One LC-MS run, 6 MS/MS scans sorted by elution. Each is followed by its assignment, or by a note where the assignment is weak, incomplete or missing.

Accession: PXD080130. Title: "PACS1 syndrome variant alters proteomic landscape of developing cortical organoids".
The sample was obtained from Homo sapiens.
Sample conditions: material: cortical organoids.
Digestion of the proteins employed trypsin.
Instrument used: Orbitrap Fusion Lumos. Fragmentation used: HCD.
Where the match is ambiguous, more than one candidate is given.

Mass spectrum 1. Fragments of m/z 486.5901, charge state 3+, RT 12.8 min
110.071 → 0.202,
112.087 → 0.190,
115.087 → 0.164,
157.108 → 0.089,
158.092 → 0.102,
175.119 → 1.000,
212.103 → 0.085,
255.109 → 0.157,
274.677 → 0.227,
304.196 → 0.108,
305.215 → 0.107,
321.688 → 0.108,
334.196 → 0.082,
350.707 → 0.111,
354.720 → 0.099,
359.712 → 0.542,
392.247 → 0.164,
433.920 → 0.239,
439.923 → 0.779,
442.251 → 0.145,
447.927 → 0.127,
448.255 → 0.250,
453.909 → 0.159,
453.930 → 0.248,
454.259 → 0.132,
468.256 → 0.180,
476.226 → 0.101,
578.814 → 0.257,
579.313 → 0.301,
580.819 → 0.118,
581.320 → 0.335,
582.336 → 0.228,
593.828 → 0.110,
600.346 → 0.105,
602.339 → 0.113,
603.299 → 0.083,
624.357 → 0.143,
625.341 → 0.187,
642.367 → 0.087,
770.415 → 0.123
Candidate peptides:
* [+304.2071]-SRST[+79.9663]PVRDR (prob. 90%)
* [+304.2071]-SRS[+79.9663]TPVRDR (prob. 5%)
These differ only in where the modification sits.
Formula: C50[13C]7H102N19[15N]2O21P | Theoretical neutral mass: 1456.7472 Da | Protein's organism: Homo sapiens | Residues the ladder does not order: S3-T4, P5-D8
Explained peaks for the first candidate:
110.071 → 0.202 <?>,
112.087 → 0.190 <immonium R-NH3>,
115.087 → 0.164 <?>,
157.108 → 0.089 <y1-H2O>,
158.092 → 0.102 <y1-NH3>,
175.119 → 1.000 <y1>,
212.103 → 0.085 <?>,
255.109 → 0.157 <?>,
274.677 → 0.227 <b2^2>,
304.196 → 0.108 <?>,
305.215 → 0.107 <tag ion>,
321.688 → 0.108 <y5^2>,
334.196 → 0.082 <?>,
350.707 → 0.111 <?>,
354.720 → 0.099 <?>,
359.712 → 0.542 <b4-H3PO4^2>,
392.247 → 0.164 <b1>,
433.920 → 0.239 <?>,
439.923 → 0.779 <?>,
442.251 → 0.145 <?>,
447.927 → 0.127 <?>,
448.255 → 0.250 <?>,
453.909 → 0.159 <?>,
453.930 → 0.248 <precursor-H3PO4^3>,
454.259 → 0.132 <?>,
468.256 → 0.180 <PVRD internal>,
476.226 → 0.101 <?>,
578.814 → 0.257 <?>,
579.313 → 0.301 <?>,
580.819 → 0.118 <?>,
581.320 → 0.335 <?>,
582.336 → 0.228 <?>,
593.828 → 0.110 <?>,
600.346 → 0.105 <?>,
602.339 → 0.113 <?>,
603.299 → 0.083 <?>,
624.357 → 0.143 <y5-H2O>,
625.341 → 0.187 <y5-NH3>,
642.367 → 0.087 <y5>,
770.415 → 0.123 <?>

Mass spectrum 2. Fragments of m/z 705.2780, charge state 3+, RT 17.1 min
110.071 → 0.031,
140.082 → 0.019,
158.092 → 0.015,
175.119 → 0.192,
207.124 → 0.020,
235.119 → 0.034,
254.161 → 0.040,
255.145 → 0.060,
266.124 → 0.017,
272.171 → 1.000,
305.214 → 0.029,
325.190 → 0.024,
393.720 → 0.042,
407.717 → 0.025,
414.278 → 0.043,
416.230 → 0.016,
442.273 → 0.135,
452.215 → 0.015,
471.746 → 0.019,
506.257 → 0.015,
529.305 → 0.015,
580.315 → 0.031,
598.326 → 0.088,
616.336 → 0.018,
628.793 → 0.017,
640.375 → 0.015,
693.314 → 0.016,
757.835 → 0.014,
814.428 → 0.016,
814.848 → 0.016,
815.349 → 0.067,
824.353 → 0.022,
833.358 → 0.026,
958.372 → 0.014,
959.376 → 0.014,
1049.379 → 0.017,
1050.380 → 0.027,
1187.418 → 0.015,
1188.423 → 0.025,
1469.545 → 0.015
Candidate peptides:
* [+304.2071]-HSS[+79.9663]PHQS[+79.9663]EDEEDPR (prob. 98%)
Formula: C73[13C]7H123N23[15N]2O38P2 | Theoretical neutral mass: 2112.8112 Da | Protein's organism: Homo sapiens | Residues the ladder does not order: S3-D9, E10-D12
Explained peaks:
110.071 → 0.031 <immonium H>,
140.082 → 0.019 <?>,
158.092 → 0.015 <y1-NH3>,
175.119 → 0.192 <y1>,
207.124 → 0.020 <PH-CO internal>,
235.119 → 0.034 <PH internal>,
254.161 → 0.040 <y2-H2O>,
255.145 → 0.060 <y2-NH3>,
266.124 → 0.017 <HQ internal>,
272.171 → 1.000 <y2>,
305.214 → 0.029 <tag ion>,
325.190 → 0.024 <?>,
393.720 → 0.042 <?>,
407.717 → 0.025 <?>,
414.278 → 0.043 <a1>,
416.230 → 0.016 <?>,
442.273 → 0.135 <b1>,
452.215 → 0.015 <?>,
471.746 → 0.019 <?>,
506.257 → 0.015 <?>,
529.305 → 0.015 <b2>,
580.315 → 0.031 <?>,
598.326 → 0.088 <b3-H3PO4>,
616.336 → 0.018 <?>,
628.793 → 0.017 <?>,
640.375 → 0.015 <?>,
693.314 → 0.016 <?>,
757.835 → 0.014 <?>,
814.428 → 0.016 <?>,
814.848 → 0.016 <?>,
815.349 → 0.067 <?>,
824.353 → 0.022 <?>,
833.358 → 0.026 <?>,
958.372 → 0.014 <y8-H3PO4>,
959.376 → 0.014 <y8-H3PO4 isotope>,
1049.379 → 0.017 <?>,
1050.380 → 0.027 <?>,
1187.418 → 0.015 <?>,
1188.423 → 0.025 <?>,
1469.545 → 0.015 <b9>

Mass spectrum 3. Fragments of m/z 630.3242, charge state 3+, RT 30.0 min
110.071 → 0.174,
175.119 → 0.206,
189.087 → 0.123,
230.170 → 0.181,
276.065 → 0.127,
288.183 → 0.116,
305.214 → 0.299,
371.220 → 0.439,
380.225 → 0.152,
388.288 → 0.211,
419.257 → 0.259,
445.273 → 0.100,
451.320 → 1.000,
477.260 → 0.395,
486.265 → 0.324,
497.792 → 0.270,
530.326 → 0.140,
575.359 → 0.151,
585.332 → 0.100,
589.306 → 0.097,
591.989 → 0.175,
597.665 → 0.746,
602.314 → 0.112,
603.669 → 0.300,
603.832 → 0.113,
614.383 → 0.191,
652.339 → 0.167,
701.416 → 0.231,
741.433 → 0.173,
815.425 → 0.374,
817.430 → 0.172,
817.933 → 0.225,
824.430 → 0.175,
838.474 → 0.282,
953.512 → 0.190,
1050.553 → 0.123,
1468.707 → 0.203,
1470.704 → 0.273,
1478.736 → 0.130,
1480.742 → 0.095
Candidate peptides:
* [+304.2071]-RNPS[+79.9663]PDHSYK[+304.2071] (prob. 99%)
Formula: C67[13C]14H128N19[15N]4O26P | Theoretical neutral mass: 1887.9490 Da | Protein's organism: Homo sapiens | Residues the ladder does not order: R1-N2, P3-S4, P5-D6
Explained peaks:
110.071 → 0.174 <immonium H>,
175.119 → 0.206 <?>,
189.087 → 0.123 <?>,
230.170 → 0.181 <?>,
276.065 → 0.127 <?>,
288.183 → 0.116 <b2^2>,
305.214 → 0.299 <tag ion>,
371.220 → 0.439 <b4-H3PO4^2>,
380.225 → 0.152 <?>,
388.288 → 0.211 <?>,
419.257 → 0.259 <?>,
445.273 → 0.100 <?>,
451.320 → 1.000 <y1>,
477.260 → 0.395 <?>,
486.265 → 0.324 <?>,
497.792 → 0.270 <?>,
530.326 → 0.140 <?>,
575.359 → 0.151 <b2>,
585.332 → 0.100 <?>,
589.306 → 0.097 <b8-H3PO4^2>,
591.989 → 0.175 <?>,
597.665 → 0.746 <precursor-H3PO4^3>,
602.314 → 0.112 <?>,
603.669 → 0.300 <?>,
603.832 → 0.113 <?>,
614.383 → 0.191 <y2>,
652.339 → 0.167 <?>,
701.416 → 0.231 <y3>,
741.433 → 0.173 <b4-H3PO4>,
815.425 → 0.374 <?>,
817.430 → 0.172 <?>,
817.933 → 0.225 <?>,
824.430 → 0.175 <?>,
838.474 → 0.282 <y4>,
953.512 → 0.190 <?>,
1050.553 → 0.123 <y6>,
1468.707 → 0.203 <?>,
1470.704 → 0.273 <?>,
1478.736 → 0.130 <?>,
1480.742 → 0.095 <?>

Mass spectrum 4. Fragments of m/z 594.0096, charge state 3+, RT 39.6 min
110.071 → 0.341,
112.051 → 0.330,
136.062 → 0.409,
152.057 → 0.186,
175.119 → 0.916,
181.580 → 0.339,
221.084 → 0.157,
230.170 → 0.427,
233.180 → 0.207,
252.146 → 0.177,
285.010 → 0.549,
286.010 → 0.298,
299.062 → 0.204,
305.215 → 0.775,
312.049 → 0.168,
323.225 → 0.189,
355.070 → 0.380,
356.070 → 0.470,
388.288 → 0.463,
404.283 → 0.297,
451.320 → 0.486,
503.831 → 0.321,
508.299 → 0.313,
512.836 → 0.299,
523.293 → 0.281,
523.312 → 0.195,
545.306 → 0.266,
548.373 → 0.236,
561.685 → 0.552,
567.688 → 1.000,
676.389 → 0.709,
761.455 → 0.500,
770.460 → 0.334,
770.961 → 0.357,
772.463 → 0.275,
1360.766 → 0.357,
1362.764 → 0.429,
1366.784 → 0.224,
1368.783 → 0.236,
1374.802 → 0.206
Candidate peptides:
* [+304.2071]-VTK[+304.2071]S[+79.9663]PAPVHR (prob. 80%)
* [+304.2071]-VT[+79.9663]K[+304.2071]SPAPVHR (prob. 10%)
These differ only in where the modification sits.
Protein's organism: Homo sapiens
Explained peaks for the first candidate:
110.071 → 0.341 <immonium H>,
112.051 → 0.330 <?>,
136.062 → 0.409 <?>,
152.057 → 0.186 <?>,
175.119 → 0.916 <y1>,
181.580 → 0.339 <?>,
221.084 → 0.157 <?>,
230.170 → 0.427 <?>,
233.180 → 0.207 <?>,
252.146 → 0.177 <?>,
285.010 → 0.549 <?>,
286.010 → 0.298 <?>,
299.062 → 0.204 <?>,
305.215 → 0.775 <tag ion>,
312.049 → 0.168 <?>,
323.225 → 0.189 <?>,
355.070 → 0.380 <?>,
356.070 → 0.470 <?>,
388.288 → 0.463 <?>,
404.283 → 0.297 <b1>,
451.320 → 0.486 <?>,
503.831 → 0.321 <b4-H3PO4^2>,
508.299 → 0.313 <y4>,
512.836 → 0.299 <?>,
523.293 → 0.281 <?>,
523.312 → 0.195 <?>,
545.306 → 0.266 <?>,
548.373 → 0.236 <?>,
561.685 → 0.552 <?>,
567.688 → 1.000 <?>,
676.389 → 0.709 <y6>,
761.455 → 0.500 <?>,
770.460 → 0.334 <?>,
770.961 → 0.357 <?>,
772.463 → 0.275 <?>,
1360.766 → 0.357 <?>,
1362.764 → 0.429 <?>,
1366.784 → 0.224 <?>,
1368.783 → 0.236 <?>,
1374.802 → 0.206 <?>

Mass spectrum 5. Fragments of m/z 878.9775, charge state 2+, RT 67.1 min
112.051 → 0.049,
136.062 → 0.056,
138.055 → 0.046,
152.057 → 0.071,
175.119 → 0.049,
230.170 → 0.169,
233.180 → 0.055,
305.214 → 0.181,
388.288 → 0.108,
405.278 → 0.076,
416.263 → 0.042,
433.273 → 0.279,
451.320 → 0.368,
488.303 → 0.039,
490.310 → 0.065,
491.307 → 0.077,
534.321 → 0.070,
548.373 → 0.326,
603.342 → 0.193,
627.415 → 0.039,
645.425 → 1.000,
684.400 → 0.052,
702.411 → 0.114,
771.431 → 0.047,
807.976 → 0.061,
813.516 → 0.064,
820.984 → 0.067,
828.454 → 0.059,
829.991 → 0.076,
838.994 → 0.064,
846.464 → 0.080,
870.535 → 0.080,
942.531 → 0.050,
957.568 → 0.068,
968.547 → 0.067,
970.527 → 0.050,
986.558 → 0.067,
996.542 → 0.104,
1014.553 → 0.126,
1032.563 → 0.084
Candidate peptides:
* [+304.2071]-QTS[+79.9663]VSGPAPPK[+304.2071] (prob. 95%)
Formula: C62[13C]14H128N15[15N]4O25P | Theoretical neutral mass: 1755.9417 Da | Protein's organism: Homo sapiens | Residues the ladder does not order: S3-V4, P7-A8
Explained peaks:
112.051 → 0.049 <?>,
136.062 → 0.056 <?>,
138.055 → 0.046 <?>,
152.057 → 0.071 <?>,
175.119 → 0.049 <?>,
230.170 → 0.169 <?>,
233.180 → 0.055 <?>,
305.214 → 0.181 <tag ion>,
388.288 → 0.108 <?>,
405.278 → 0.076 <a1>,
416.263 → 0.042 <?>,
433.273 → 0.279 <b1>,
451.320 → 0.368 <y1>,
488.303 → 0.039 <?>,
490.310 → 0.065 <?>,
491.307 → 0.077 <?>,
534.321 → 0.070 <b2>,
548.373 → 0.326 <y2>,
603.342 → 0.193 <b3-H3PO4>,
627.415 → 0.039 <y3-H2O>,
645.425 → 1.000 <y3>,
684.400 → 0.052 <?>,
702.411 → 0.114 <b4-H3PO4>,
771.431 → 0.047 <?>,
807.976 → 0.061 <?>,
813.516 → 0.064 <y5>,
820.984 → 0.067 <?>,
828.454 → 0.059 <?>,
829.991 → 0.076 <precursor-H3PO4^2>,
838.994 → 0.064 <?>,
846.464 → 0.080 <b6-H3PO4>,
870.535 → 0.080 <y6>,
942.531 → 0.050 <?>,
957.568 → 0.068 <y7>,
968.547 → 0.067 <?>,
970.527 → 0.050 <?>,
986.558 → 0.067 <?>,
996.542 → 0.104 <?>,
1014.553 → 0.126 <b8-H3PO4>,
1032.563 → 0.084 <?>

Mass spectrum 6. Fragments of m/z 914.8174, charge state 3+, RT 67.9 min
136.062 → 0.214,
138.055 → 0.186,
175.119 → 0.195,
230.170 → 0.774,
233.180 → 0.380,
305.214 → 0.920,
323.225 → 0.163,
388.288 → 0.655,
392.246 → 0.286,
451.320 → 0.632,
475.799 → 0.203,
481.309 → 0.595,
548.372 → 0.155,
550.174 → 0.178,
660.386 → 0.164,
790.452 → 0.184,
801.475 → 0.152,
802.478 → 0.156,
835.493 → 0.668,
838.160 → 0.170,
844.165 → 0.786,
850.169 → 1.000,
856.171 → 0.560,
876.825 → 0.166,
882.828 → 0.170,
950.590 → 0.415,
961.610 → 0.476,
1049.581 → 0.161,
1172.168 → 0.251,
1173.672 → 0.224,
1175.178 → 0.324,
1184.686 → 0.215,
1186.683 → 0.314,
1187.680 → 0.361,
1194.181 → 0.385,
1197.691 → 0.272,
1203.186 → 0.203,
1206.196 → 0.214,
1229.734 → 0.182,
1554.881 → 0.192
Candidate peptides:
* [+304.2071]-SGK[+304.2071]S[+79.9663]PSPSPTS[+79.9663]PGSLRK[+304.2071] (prob. 70%)
* [+304.2071]-SGK[+304.2071]S[+79.9663]PS[+79.9663]PSPTSPGSLRK[+304.2071] (prob. 10%)
* [+304.2071]-SGK[+304.2071]S[+79.9663]PSPS[+79.9663]PTSPGSLRK[+304.2071] (prob. 5%)
These differ only in where the modification sits.
Protein's organism: Homo sapiens
Explained peaks for the first candidate:
136.062 → 0.214 <?>,
138.055 → 0.186 <?>,
175.119 → 0.195 <?>,
230.170 → 0.774 <?>,
233.180 → 0.380 <?>,
305.214 → 0.920 <tag ion>,
323.225 → 0.163 <?>,
388.288 → 0.655 <?>,
392.246 → 0.286 <b1>,
451.320 → 0.632 <y1>,
475.799 → 0.203 <b4-H3PO4^2>,
481.309 → 0.595 <y6^2>,
548.372 → 0.155 <?>,
550.174 → 0.178 <?>,
660.386 → 0.164 <?>,
790.452 → 0.184 <?>,
801.475 → 0.152 <?>,
802.478 → 0.156 <?>,
835.493 → 0.668 <?>,
838.160 → 0.170 <?>,
844.165 → 0.786 <?>,
850.169 → 1.000 <?>,
856.171 → 0.560 <?>,
876.825 → 0.166 <?>,
882.828 → 0.170 <?>,
950.590 → 0.415 <b4-H3PO4>,
961.610 → 0.476 <y6>,
1049.581 → 0.161 <?>,
1172.168 → 0.251 <?>,
1173.672 → 0.224 <?>,
1175.178 → 0.324 <?>,
1184.686 → 0.215 <?>,
1186.683 → 0.314 <?>,
1187.680 → 0.361 <?>,
1194.181 → 0.385 <?>,
1197.691 → 0.272 <?>,
1203.186 → 0.203 <?>,
1206.196 → 0.214 <?>,
1229.734 → 0.182 <?>,
1554.881 → 0.192 <?>